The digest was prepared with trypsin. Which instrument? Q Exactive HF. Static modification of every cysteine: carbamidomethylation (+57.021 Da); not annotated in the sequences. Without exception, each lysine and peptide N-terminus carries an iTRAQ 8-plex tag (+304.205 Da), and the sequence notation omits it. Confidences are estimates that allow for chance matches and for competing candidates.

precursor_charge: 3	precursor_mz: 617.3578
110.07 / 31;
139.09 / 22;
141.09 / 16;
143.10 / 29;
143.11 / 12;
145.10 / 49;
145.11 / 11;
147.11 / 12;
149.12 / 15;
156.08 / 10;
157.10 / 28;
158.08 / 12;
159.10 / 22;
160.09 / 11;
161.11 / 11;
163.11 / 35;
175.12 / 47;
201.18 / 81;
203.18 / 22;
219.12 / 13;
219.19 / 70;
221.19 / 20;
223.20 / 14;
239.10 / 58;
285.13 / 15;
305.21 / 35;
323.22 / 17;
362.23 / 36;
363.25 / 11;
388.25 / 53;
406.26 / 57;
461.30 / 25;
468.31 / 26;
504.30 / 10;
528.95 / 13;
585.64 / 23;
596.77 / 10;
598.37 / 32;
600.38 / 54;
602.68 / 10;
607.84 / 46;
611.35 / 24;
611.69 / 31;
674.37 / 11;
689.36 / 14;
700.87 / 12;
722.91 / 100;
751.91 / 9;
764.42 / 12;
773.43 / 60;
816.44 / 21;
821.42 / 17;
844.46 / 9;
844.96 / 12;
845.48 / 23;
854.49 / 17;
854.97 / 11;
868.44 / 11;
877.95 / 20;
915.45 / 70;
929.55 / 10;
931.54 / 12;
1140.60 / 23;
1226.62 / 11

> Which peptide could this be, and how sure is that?
TPKPEQTSPTR - secure, 99%

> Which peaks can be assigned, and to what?
y1 175.12, y6 689.36, y8 915.45, y9(2+) 674.37, y10(2+) 722.91, b1 406.26, b3(2+) 468.31, parent-18(3+) 611.35, parent-17(3+) 611.69

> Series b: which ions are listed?
b1 and b3.

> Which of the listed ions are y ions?
y1, y6, y8, y9 and y10.

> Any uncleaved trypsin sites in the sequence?
None.

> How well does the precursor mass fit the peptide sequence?
The calculated m/z is 617.3579, so the error is -0.2 ppm.